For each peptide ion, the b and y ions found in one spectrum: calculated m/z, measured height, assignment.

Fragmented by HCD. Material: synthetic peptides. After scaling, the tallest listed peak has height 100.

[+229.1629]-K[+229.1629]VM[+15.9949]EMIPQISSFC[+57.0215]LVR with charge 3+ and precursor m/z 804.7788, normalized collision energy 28
547.311 38 b5²⁺
603.853 100 b6²⁺
716.409 8 b8²⁺
772.951 8 b9²⁺
868.435 15 y7
1206.630 38 y10

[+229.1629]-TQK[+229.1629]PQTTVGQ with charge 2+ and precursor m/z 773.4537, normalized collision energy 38
147.076 11 y1
204.098 17 y2
303.166 4 y3
331.218 16 b1
404.214 1 y4
459.276 14 b2
505.262 1 y5
521.326 33 b5²⁺
571.850 51 b6²⁺
622.374 100 b7²⁺
671.908 33 b8²⁺
700.419 24 b9²⁺
730.373 8 y7
816.534 17 b3
1041.646 4 b5
1087.631 5 y8
1142.693 3 b6
1215.689 2 y9
1243.741 3 b7
1342.809 1 b8

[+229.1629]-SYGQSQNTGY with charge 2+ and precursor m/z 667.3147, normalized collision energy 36
182.081 24 y1
239.103 14 y2
317.202 16 b1
340.150 5 y3
480.266 28 b2
537.287 50 b3
665.346 100 b4
752.378 51 b5
880.436 43 b6
994.479 28 b7

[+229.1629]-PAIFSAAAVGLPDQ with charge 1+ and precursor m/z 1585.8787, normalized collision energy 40
147.076 3 y1
262.103 5 y2
327.223 4 b1
359.156 8 y3
398.260 100 b2
511.344 70 b3
658.413 42 b4
745.445 45 b5
816.482 38 b6
887.519 45 b7
958.556 19 b8
1057.624 3 b9
1114.646 2 b10